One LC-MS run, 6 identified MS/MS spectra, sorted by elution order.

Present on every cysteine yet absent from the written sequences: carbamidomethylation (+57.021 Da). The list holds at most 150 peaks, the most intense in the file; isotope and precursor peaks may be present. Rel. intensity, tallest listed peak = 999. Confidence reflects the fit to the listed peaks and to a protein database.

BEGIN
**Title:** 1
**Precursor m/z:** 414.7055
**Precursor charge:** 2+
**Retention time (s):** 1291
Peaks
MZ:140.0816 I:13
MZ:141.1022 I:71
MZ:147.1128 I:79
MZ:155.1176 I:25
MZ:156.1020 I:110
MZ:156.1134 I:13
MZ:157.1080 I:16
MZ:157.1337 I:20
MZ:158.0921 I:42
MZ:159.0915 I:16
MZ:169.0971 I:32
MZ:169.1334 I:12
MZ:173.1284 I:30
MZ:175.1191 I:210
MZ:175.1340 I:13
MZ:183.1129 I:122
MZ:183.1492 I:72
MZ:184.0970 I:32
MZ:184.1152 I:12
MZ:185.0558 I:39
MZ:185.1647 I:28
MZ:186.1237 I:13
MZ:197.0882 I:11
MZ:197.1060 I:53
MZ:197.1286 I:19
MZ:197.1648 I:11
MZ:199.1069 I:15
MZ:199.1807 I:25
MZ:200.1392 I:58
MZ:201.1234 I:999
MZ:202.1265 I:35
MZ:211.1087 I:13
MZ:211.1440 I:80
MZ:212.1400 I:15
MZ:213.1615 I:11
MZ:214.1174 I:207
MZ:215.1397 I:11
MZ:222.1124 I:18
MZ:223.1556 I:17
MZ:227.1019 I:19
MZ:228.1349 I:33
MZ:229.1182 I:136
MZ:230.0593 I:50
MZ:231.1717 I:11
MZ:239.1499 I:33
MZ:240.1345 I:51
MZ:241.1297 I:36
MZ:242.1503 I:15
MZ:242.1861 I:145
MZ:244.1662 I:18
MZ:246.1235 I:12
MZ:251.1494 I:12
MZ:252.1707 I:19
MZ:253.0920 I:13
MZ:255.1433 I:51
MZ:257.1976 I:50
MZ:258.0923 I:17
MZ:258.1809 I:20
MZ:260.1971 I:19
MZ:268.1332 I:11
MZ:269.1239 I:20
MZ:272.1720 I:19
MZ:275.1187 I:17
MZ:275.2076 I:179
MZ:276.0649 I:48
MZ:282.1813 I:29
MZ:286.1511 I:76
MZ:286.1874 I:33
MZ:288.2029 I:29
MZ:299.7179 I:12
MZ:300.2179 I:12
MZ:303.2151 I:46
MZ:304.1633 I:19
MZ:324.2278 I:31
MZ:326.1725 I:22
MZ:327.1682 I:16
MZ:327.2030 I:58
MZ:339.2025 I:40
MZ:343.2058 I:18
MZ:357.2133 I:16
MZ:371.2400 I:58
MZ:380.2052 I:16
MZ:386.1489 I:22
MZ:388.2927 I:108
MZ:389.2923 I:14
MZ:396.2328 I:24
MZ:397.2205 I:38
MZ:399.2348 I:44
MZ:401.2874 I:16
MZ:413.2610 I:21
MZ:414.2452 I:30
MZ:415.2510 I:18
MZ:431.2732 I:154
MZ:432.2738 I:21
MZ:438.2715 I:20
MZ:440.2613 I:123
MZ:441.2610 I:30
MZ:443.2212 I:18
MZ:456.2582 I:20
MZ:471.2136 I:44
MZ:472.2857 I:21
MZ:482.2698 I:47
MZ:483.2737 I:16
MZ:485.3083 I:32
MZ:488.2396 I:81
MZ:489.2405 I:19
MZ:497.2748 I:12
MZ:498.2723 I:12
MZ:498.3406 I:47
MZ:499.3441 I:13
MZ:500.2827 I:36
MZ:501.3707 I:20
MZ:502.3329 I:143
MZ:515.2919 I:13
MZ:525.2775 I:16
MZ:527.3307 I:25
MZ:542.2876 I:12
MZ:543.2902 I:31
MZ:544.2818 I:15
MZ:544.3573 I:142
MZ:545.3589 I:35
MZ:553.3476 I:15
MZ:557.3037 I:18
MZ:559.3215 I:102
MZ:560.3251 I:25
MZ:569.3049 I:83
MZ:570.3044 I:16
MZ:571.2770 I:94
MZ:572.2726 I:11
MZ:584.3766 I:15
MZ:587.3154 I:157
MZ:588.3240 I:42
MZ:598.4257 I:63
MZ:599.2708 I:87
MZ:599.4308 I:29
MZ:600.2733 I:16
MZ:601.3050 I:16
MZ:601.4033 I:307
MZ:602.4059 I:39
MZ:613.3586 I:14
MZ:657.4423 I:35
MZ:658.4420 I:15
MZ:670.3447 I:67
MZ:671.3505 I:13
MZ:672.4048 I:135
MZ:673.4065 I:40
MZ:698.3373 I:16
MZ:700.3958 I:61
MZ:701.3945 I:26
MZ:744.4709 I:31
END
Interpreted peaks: y1 +R 175.1191; y2 +P 272.1720; y3 +A 343.2058; y4 +P 440.2613; y5 +I 553.3476; b2 +CD 276.0649; y1-H2O 157.1080; y1-NH3 158.0921; y2-NH3 255.1433; y4 iso1 441.2610
Match: CDIPAPR
Confidence: 90%
Modified residues: only the fixed ones
Theoretical neutral mass: 827.3960 Da
Backbone bonds with an ion: 5 of 6

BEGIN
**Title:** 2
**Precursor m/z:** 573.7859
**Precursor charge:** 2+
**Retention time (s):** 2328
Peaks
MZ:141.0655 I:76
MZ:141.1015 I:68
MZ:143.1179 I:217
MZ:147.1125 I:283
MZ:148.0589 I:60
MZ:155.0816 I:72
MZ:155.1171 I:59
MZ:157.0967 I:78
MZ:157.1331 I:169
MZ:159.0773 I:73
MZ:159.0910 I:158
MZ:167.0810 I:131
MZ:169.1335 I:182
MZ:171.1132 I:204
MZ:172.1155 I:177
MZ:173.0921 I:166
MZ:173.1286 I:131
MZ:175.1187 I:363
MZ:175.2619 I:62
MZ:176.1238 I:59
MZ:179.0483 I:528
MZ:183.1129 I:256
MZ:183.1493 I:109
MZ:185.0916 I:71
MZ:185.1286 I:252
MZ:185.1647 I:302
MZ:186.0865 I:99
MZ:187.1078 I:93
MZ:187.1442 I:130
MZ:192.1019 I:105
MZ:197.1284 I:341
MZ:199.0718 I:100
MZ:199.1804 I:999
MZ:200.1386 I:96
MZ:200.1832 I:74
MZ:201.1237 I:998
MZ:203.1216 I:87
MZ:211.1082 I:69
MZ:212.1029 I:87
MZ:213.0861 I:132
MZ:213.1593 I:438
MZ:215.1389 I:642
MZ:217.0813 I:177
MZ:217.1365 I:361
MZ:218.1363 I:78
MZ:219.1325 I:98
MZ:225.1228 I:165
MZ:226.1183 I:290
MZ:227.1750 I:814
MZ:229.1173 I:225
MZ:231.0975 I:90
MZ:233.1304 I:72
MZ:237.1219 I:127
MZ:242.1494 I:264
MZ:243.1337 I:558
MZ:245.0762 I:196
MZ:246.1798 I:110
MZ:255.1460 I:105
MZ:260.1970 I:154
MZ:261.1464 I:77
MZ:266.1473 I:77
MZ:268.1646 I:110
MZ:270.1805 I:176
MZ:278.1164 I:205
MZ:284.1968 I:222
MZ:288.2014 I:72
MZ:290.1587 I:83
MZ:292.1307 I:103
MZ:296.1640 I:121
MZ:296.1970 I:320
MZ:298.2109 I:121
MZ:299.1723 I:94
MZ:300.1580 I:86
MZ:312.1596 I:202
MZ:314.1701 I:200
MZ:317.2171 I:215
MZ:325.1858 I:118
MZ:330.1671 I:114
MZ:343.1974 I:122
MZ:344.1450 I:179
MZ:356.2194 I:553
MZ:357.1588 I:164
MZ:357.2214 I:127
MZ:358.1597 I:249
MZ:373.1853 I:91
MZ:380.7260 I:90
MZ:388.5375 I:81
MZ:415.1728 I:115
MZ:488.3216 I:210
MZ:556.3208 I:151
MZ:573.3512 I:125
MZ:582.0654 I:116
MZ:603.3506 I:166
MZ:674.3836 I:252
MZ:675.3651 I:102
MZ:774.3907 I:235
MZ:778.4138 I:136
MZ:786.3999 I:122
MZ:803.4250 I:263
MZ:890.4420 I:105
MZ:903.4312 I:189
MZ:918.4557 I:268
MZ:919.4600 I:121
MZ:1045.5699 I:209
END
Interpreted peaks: y1 +R 175.1187; y4 +IVT 488.3216; y5 +D 603.3506; y6 +A 674.3836; y7 +E 803.4250; y8 +D 918.4557; b2 +DL 229.1173; b3 +D 344.1450; y3-H2O 357.2214; y7-NH3 786.3999; b2-H2O 211.1082; a2 201.1237; y1 iso1 176.1238; y8 iso1 919.4600
Match: DLDEADIVTR
Confidence: 99%
Modified residues: none
Theoretical neutral mass: 1145.5564 Da
Backbone bonds with an ion: 6 of 9

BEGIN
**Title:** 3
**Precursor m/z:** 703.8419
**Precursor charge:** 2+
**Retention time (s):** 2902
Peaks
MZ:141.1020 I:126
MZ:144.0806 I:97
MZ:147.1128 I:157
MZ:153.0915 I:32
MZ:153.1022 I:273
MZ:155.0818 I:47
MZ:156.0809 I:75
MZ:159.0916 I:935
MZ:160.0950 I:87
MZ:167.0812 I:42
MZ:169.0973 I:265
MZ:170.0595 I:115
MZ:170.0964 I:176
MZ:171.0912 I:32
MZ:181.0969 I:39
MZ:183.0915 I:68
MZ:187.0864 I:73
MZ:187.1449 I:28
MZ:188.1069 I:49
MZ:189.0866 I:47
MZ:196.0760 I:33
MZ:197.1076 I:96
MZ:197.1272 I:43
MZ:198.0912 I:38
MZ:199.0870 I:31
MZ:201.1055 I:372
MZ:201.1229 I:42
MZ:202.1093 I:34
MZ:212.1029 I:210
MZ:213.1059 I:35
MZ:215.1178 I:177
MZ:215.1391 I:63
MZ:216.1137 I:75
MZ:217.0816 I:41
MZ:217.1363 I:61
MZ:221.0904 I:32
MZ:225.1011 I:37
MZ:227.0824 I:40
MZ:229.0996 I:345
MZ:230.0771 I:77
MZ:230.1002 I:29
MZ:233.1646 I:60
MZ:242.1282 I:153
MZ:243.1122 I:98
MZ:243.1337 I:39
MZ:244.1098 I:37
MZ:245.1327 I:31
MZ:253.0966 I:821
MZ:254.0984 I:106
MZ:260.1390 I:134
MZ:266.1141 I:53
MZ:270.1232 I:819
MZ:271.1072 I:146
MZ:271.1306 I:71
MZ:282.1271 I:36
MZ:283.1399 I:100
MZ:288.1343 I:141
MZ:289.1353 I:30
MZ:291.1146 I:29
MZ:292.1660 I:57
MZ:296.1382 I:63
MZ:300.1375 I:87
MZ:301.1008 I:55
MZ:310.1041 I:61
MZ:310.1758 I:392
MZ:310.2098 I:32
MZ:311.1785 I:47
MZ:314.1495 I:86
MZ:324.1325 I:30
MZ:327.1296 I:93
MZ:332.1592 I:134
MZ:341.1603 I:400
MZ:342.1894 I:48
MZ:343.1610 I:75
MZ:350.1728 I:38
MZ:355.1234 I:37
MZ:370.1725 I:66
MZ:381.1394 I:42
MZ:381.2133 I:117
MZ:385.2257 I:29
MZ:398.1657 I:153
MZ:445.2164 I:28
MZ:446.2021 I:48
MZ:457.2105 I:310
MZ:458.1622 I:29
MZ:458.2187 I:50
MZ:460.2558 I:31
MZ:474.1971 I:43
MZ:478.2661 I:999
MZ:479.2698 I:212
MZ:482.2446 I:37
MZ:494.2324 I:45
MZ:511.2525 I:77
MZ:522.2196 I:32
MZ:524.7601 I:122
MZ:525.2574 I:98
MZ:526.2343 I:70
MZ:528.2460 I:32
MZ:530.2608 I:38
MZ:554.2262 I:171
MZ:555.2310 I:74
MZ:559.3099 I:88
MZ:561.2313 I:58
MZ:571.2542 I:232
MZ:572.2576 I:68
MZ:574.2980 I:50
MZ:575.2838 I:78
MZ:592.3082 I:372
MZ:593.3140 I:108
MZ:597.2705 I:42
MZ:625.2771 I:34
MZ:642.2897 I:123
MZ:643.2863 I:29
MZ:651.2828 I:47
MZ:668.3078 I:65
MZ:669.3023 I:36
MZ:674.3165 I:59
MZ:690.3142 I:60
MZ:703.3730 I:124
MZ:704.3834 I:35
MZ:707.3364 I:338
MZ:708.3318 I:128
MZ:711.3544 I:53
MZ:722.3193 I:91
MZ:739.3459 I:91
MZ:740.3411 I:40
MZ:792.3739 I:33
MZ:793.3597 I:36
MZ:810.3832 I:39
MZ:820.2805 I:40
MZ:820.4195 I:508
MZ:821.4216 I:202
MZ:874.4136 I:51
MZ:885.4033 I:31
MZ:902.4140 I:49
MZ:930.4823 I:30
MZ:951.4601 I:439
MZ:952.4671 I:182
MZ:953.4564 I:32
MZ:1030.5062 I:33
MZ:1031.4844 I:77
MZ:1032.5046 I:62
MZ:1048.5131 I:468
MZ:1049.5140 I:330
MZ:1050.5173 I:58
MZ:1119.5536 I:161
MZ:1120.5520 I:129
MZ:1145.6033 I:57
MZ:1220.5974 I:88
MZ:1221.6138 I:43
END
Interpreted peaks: y1 +K 147.1128; y2 +Y 310.1758; y3 +A 381.2133; y4 +P 478.2661; y5 +N 592.3082; y6 +D 707.3364; y7 +I 820.4195; y8 +M 951.4601; y9 +P 1048.5131; y9(2+) 524.7601; y10 +A 1119.5536; y11 +T 1220.5974; b2 +WT 288.1343; y2-H2O 292.1660; y4-H2O 460.2558; y5-NH3 575.2838; y6-NH3 690.3142; y9-H2O 1030.5062; y9-NH3 1031.4844; b2-H2O 270.1232; b3-H2O 341.1603; a2 260.1390; int AP-CO 141.1020; int AP 169.0973; int PM-CO 201.1055; int NP 212.1029; int MI-CO 217.1363; int PM 229.0996; int DN 230.0771; int MI 245.1327; int NPA 283.1399; int APM 300.1375; int DNP 327.1296; int PAY 332.1592; int IDN 343.1610; int DNPA 398.1657; int NPAY 446.2021; int PMID 457.2105; int PMIDN 571.2542; int PMIDNP 668.3078; imm(W) 159.0916; imm(W) iso1 160.0950; int PM-CO iso1 202.1093; int NP iso1 213.1059; int PM iso1 230.1002; b2 iso1 289.1353; y2 iso1 311.1785; y4 iso1 479.2698; y9(2+) iso1 525.2574; int PMIDN iso1 572.2576; y5 iso1 593.3140; y7 iso1 821.4216; y8 iso1 952.4671; y9 iso1 1049.5140; y9 iso2 1050.5173; y10 iso1 1120.5520
Match: WTAPMIDNPAYK
Confidence: 99%
Modified residues: none
Theoretical neutral mass: 1405.6700 Da
Backbone bonds with an ion: 11 of 11

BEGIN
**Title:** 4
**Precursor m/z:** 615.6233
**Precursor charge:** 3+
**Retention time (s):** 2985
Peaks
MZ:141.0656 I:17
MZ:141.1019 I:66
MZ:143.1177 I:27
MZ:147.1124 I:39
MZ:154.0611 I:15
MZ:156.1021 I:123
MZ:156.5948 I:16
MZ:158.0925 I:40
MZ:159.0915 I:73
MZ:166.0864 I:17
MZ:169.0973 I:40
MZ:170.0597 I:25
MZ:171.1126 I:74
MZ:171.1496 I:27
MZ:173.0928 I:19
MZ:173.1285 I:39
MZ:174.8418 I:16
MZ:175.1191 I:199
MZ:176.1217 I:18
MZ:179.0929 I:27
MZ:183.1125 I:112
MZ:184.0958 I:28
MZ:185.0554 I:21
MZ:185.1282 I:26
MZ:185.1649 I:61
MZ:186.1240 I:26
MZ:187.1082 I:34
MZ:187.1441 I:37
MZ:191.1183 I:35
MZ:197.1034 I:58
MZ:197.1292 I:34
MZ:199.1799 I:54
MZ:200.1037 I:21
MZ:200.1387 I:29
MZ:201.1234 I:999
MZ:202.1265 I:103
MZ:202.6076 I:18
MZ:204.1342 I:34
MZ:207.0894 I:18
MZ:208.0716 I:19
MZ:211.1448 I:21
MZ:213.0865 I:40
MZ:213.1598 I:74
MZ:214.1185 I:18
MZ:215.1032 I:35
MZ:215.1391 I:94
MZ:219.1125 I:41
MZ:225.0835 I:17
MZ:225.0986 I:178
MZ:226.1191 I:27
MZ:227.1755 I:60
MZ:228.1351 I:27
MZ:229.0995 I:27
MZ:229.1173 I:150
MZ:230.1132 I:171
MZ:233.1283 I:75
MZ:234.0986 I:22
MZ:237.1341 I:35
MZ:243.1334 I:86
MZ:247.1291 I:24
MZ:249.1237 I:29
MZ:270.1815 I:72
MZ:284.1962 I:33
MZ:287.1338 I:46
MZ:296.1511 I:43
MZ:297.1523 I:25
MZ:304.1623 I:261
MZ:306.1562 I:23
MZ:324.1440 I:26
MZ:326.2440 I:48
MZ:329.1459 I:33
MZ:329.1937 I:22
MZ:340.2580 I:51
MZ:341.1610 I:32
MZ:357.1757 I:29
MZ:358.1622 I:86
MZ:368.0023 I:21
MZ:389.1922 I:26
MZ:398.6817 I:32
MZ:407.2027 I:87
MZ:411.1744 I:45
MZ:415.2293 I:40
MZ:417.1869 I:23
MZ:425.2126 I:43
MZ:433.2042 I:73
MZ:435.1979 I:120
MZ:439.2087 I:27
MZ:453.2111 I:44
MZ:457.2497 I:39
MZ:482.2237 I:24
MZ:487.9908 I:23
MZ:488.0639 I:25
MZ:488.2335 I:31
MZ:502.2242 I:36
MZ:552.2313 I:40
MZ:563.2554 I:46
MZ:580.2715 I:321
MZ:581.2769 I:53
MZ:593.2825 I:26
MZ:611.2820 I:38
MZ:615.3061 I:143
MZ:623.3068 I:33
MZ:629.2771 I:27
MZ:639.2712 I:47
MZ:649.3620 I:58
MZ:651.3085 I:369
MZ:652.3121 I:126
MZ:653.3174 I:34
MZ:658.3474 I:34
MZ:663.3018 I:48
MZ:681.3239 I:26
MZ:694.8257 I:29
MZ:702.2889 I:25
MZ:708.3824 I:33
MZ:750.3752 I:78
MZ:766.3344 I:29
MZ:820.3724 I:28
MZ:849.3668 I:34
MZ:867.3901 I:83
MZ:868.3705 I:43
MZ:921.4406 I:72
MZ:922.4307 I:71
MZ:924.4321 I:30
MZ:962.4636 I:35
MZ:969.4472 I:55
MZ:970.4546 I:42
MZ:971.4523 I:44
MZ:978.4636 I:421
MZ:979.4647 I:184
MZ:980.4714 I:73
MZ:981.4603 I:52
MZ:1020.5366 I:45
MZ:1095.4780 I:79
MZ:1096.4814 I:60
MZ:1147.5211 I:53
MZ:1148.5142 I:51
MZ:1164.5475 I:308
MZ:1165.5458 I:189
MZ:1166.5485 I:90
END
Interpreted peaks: y1 +R 175.1191; y2 +E 304.1623; y3 +E 433.2042; y4 +F 580.2715; y5 +A 651.3085; y6 +V 750.3752; y8 +GN 921.4406; y9 +G 978.4636; y10 +W 1164.5475; y12(2+) +SH 694.8257; b2 +DI 229.1173; b3 +E 358.1622; b6 +VSH 681.3239; b6(2+) 341.1610; b7 +W 867.3901; b8 +G 924.4321; b9 +G 981.4603; b10 +N 1095.4780; y1-NH3 158.0925; y2-NH3 287.1338; y4-NH3 563.2554; y10-NH3 1147.5211; b6-H2O 663.3018; b9-H2O(2+) 482.2237; a2 201.1234; int VA-CO 143.1177; int VS-H2O 169.0973; int VA 171.1126; int NV-CO 186.1240; int VS 187.1082; int AF-CO 191.1183; int SH-CO 197.1034; int SH-H2O 207.0894; int NV 214.1185; int IE-CO 215.1391; int AF 219.1125; int SH 225.0986; int IE 243.1334; int HW-CO 296.1511; int HW 324.1440; int SHW 411.1744; int EVSH 453.2111; imm(W) 159.0915; y1 iso1 176.1217; a2 iso1 202.1265; y4 iso1 581.2769; y5 iso1 652.3121; y5 iso2 653.3174; y9 iso1 979.4647; y9 iso2 980.4714; b10 iso1 1096.4814; y10 iso1 1165.5458; y10 iso2 1166.5485
Match: DIEVSHWGGNVAFEER
Confidence: 99%
Modified residues: none
Theoretical neutral mass: 1843.8489 Da
Backbone bonds with an ion: 13 of 15

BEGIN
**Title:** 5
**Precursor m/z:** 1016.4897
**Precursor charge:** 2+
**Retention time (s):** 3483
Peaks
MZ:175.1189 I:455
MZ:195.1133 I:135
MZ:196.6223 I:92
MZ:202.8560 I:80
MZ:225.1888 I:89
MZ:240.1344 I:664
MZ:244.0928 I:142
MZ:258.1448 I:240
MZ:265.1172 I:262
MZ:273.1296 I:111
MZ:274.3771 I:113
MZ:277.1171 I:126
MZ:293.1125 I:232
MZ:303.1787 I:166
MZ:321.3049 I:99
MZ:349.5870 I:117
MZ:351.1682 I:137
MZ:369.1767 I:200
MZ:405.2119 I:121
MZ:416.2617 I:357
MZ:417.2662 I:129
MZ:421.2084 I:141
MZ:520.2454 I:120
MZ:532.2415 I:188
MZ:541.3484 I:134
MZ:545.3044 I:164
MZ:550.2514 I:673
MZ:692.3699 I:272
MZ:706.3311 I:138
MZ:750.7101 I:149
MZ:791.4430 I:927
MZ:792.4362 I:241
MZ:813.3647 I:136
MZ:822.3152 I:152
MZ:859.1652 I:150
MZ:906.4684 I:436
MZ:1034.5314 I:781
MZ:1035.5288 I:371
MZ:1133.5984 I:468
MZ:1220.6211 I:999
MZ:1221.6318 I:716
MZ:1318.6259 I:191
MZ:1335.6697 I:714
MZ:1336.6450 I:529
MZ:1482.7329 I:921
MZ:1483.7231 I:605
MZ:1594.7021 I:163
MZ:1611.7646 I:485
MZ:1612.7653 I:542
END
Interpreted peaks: y1 +R 175.1189; y2 +Q 303.1787; y3 +L 416.2617; y4 +E 545.3044; y5 +F 692.3699; y6 +V 791.4430; y7 +D 906.4684; y8 +Q 1034.5314; y9 +V 1133.5984; y10 +S 1220.6211; y11 +D 1335.6697; y12 +F 1482.7329; y13 +E 1611.7646; b2 +YE 293.1125; b3 +K 421.2084; b4 +E 550.2514; y11-NH3 1318.6259; b4-H2O 532.2415; a2 265.1172; int EK-H2O 240.1344; int QD 244.0928; int EK 258.1448; int EF 277.1171; int KEF 405.2119; y3 iso1 417.2662; y8 iso1 1035.5288; y10 iso1 1221.6318; y13 iso1 1612.7653
Match: YEKEFDSVQDVFELQR
Confidence: 99%
Modified residues: none
Theoretical neutral mass: 2030.9585 Da
Backbone bonds with an ion: 14 of 15

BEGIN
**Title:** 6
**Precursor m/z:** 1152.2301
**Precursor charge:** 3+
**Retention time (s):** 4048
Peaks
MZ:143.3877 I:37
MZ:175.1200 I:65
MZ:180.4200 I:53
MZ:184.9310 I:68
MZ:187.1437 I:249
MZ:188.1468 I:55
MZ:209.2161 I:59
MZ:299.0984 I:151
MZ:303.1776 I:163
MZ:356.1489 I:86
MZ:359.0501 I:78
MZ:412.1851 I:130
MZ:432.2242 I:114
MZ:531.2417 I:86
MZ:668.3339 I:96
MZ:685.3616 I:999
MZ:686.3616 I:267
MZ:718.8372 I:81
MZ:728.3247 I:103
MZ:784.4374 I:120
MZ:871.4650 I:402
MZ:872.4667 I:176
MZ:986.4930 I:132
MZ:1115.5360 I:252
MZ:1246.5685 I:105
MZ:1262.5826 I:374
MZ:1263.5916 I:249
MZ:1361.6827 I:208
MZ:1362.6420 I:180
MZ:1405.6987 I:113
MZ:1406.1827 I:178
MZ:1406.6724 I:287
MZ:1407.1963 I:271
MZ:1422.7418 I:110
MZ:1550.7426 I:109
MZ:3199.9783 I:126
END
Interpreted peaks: y1 +R 175.1200; y3 +AG 303.1776; y4 +E 432.2242; y7 +PGV 685.3616; y8 +V 784.4374; y9 +S 871.4650; y10 +D 986.4930; y11 +E 1115.5360; y12 +F 1262.5826; y13 +V 1361.6827; y26(2+) 1406.1827; b5 531.2417; y7-NH3 668.3339; a2 187.1437; int PEE 356.1489; a2 iso1 188.1468; y7 iso1 686.3616; y9 iso1 872.4667; y12 iso1 1263.5916; y26(2+) iso1 1406.6724
Match: TINDSLPAGERPITPEECLVFEDSVPGVEAGR
Confidence: 90%
Modified residues: only the fixed ones
Theoretical neutral mass: 3453.6722 Da
Backbone bonds with an ion: 12 of 31

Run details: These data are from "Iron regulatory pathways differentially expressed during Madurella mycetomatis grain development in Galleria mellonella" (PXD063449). The origin of the sample is Madurella mycetomatis. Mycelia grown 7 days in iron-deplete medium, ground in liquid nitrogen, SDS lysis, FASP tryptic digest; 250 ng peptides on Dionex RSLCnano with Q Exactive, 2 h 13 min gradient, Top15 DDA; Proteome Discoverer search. Experimental condition: strain: MM55; material: mycelia; treatment: iron limitation; time: 7 days; medium: iron-deplete yeast nitrogen base with glucose and glutamine, pH 6.5; extract: SDS lysate, FASP tryptic digest. Proteins were digested with trypsin. The fragmentation method was HCD, and the measurements were made on Q Exactive.